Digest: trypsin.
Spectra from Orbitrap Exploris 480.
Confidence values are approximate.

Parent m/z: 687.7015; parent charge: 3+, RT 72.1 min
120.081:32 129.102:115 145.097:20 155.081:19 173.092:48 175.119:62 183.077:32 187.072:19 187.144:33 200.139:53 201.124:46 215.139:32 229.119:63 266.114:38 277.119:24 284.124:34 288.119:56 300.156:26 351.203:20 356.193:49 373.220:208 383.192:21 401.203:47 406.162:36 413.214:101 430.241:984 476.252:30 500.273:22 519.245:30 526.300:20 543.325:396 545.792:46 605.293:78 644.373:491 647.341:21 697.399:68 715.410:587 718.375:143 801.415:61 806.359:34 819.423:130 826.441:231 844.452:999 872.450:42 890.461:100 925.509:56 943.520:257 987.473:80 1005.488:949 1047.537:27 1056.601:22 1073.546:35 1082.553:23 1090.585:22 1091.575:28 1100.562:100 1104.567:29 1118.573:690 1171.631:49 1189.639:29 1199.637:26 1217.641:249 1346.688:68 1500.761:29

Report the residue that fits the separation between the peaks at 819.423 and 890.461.
The gap comes to 71.038. The residue that fits is alanine (A), residue mass 71.037.

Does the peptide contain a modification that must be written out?
No, nothing to report.

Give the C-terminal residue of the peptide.
R, that is, arginine.

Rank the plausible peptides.
AKFEELTADLVEATLGPTR (prob. 99%)

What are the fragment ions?
F immonium 120.08
int. TA-CO 145.10
int. GP 155.08
int. TA 173.09
y1 175.12
int. AD 187.07
int. LT-CO 187.14
b2 200.14
int. DL-CO 201.12
int. LT 215.14
int. DL 229.12
int. FE 277.12
int. TAD 288.12
int. ADL 300.16
y3-NH3 356.19
y3 373.22
int. LTAD 401.20
int. FEE 406.16
y4-NH3 413.21
y4 430.24
b4 476.25
int. FEEL 519.25
y5-NH3 526.30
y5 543.33
b5 605.29
y6 644.37
y7-H2O 697.40
y7 715.41
b6 718.38
b7-H2O 801.42
b7 819.42
y8-H2O 826.44
y8 844.45
b8-H2O 872.45
b8 890.46
y9-H2O 925.51
y9 943.52
b9-H2O 987.47
b9 1005.49
y10 1056.60
a10 1090.59
b10-H2O 1100.56
b10 1118.57
y11 1171.63
a11 1189.64
b11-H2O 1199.64
b11 1217.64
b12 1346.69
b14-H2O 1500.76